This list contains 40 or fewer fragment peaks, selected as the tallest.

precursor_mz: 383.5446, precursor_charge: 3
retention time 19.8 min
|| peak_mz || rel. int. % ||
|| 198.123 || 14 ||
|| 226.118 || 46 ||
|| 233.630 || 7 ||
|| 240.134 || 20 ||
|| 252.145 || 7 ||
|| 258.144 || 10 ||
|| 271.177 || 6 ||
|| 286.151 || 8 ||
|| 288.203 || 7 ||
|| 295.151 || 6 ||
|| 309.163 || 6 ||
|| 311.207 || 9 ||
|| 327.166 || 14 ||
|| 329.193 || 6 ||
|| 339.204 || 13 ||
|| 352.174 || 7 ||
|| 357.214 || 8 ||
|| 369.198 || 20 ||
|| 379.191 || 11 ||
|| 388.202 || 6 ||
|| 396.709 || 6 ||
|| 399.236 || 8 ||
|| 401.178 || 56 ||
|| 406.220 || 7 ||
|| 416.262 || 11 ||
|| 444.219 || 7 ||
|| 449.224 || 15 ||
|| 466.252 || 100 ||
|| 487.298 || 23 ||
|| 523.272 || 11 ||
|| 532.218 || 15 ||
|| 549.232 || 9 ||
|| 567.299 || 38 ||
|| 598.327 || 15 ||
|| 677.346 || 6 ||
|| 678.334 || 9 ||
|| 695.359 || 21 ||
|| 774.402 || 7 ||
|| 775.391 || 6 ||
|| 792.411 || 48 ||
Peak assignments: {"internal PQ-CO": 198.12, "internal PQ": 226.12, "y4++": 233.63, "b3-H2O+": 240.13, "b3+": 258.14, "y2-NH3+": 295.15, "internal PQT": 327.17, "b4-H2O+": 339.20, "y3-NH3+": 352.17, "b4+": 357.21, "y3+": 369.20, "y7++": 396.71, "y4-NH3+": 449.22, "y4+": 466.25, "y5+": 567.30, "y6-H2O+": 677.35, "y6-NH3+": 678.33, "y6+": 695.36, "y7-H2O+": 774.40, "y7-NH3+": 775.39, "y7+": 792.41}
Match: LGSVPQTPGHR (firm, 99%)
Formula: C49H81N17O15 | Explained intensity: 65% | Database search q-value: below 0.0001 | Source protein: Uncharacterized protein (LMXM_33_0010, E9B4G7) | Stretches of unproven order: L1-S3, G9-R11
Apparently also in the isolation window: REDMQAQLR, 3+, precursor 382.86. Ions: b2+ 286.15, y2+ 288.20, b3+ 401.18, y3+ 416.26, y4+ 487.30, b4+ 532.22

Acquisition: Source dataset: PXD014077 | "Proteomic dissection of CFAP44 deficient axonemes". Species sampled: Leishmania mexicana MHOM/GT/2001/U1103. Sample details: strain: MHOM/GT/2001/U1103 Cas9 T7; material: flagellar skeletons (axonemes) of promastigotes; genotype: parental (Cas9 T7); extract: detergent- and salt-insoluble flagellar skeleton fraction. Protein digestion was performed with trypsin. Measured on Q Exactive (HCD).